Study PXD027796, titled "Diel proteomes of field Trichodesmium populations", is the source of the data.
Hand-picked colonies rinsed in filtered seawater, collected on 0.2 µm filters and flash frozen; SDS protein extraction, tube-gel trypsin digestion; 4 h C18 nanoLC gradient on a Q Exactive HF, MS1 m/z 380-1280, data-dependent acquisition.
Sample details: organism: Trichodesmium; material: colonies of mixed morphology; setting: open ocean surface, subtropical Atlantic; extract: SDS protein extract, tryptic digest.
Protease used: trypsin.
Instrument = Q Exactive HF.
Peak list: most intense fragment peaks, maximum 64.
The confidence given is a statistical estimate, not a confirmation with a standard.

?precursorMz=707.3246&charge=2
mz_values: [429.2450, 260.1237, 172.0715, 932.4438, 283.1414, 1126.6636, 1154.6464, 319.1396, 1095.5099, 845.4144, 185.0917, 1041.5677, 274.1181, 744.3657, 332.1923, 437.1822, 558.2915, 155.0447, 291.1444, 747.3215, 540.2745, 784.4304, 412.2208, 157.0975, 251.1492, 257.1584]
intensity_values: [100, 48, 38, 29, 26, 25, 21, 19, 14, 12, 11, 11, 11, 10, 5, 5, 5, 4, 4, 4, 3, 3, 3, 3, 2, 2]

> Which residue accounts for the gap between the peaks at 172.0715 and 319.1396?
Peak-to-peak difference 147.0681; matches phenylalanine (F), residue mass 147.0684.

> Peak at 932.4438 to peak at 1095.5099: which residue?
The gap equals 163.0661 and corresponds to tyrosine (Y), which has a residue mass of 163.0633.

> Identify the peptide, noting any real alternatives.
GNFYSTWEPGQK [very high]

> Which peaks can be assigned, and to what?
155.0447  b2-17
172.0715  b2
257.1584  y2-18
283.1414  internal PGQ
291.1444  a3
319.1396  b3
332.1923  y3
412.2208  y4-17
429.2450  y4
540.2745  y5-18
558.2915  y5
744.3657  y6
845.4144  y7
932.4438  y8
1095.5099  y9

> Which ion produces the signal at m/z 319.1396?
Assignment for m/z 319.1396: b3, i.e. the first 3 residues (GNF), charge 1+.